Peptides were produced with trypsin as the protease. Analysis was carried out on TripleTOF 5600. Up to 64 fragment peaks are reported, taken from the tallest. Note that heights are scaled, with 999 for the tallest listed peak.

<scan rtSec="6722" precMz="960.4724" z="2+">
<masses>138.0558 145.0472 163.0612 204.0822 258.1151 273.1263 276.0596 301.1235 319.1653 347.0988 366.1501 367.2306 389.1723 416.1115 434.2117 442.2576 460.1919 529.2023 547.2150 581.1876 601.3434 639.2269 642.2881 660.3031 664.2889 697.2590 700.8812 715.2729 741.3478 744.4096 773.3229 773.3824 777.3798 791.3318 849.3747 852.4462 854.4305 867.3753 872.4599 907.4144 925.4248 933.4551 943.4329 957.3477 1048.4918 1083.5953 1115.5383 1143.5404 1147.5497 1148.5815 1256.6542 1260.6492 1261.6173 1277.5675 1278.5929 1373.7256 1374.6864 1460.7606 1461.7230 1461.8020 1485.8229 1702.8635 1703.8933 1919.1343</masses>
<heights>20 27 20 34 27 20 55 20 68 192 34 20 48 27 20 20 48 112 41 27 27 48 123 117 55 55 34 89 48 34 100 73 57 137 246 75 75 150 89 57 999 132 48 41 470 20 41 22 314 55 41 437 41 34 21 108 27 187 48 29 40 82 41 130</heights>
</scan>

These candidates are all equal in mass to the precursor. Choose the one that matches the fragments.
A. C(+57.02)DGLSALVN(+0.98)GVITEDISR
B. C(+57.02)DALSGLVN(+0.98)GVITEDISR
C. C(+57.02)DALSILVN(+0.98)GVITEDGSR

It is C, C(+57.02)DALSILVN(+0.98)GVITEDGSR. b and y ions with a match: 1 for A, 6 for B and 16 for C.

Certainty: secure
Annotated peaks: y10+ 1048.49 | y12+ 1260.65 | y11+ 1147.55 | b3+ 347.10 | y14+ 1460.76 | y9+ 933.46 | b6-H2O+ 642.29 | b6+ 660.30 | b5-H2O+ 529.20 | y13+ 1373.73 | b8+ 872.46 | b8-H2O+ 854.43 | b7+ 773.38 | y7+ 777.38 | y6+ 664.29 | b2+ 276.06 | b4+ 460.19 | b12+ 1256.65 | b5+ 547.22